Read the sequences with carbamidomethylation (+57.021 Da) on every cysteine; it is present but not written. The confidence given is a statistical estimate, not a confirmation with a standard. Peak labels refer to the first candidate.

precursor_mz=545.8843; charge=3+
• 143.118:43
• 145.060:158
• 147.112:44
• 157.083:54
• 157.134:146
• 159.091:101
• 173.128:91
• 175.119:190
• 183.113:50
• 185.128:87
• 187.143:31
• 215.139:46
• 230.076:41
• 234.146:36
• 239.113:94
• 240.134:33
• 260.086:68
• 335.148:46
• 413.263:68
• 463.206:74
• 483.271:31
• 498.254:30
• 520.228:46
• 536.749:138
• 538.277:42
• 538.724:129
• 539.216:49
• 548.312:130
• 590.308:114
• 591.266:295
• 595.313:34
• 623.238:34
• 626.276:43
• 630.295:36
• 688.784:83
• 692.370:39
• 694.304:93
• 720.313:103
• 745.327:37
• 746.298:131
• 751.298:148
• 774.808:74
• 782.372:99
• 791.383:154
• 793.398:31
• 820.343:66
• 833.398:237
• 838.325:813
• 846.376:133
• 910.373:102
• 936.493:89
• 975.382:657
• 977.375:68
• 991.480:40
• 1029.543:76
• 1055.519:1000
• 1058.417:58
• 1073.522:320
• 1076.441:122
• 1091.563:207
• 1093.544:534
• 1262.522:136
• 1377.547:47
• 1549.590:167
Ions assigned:
145.06 → b2
159.09 → imm(W)
175.12 → y1
260.09 → b3
335.15 → y2
463.21 → y3
538.72 → y8 2+
591.27 → y4
623.24 → y9-NH3 2+
688.78 → y10 2+
746.30 → y11 2+
751.30 → y5
774.81 → y12 2+
838.33 → y6
975.38 → y7
1058.42 → y8-H2O
1076.44 → y8
1262.52 → y9
Rank 1: SGDNWTHSCQQCR - high
Elemental formula: C63H94N24O24S2
Theoretical neutral mass: 1634.6314 Da
Mass error: -0.2 ppm
Protein match: Protein kinase C-binding protein NELL1 (NELL1, Q92832)
Residues: 705-717
Measured neutral mass: 1634.631 Da

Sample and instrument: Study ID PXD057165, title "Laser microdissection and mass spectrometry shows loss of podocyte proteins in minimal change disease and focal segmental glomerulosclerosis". This sample is of Homo sapiens origin. Sample conditions: material: kidney glomeruli (laser-microdissected, FFPE biopsy); clinical group: membranous nephropathy. The proteins underwent trypsin digestion. Recorded on Q Exactive.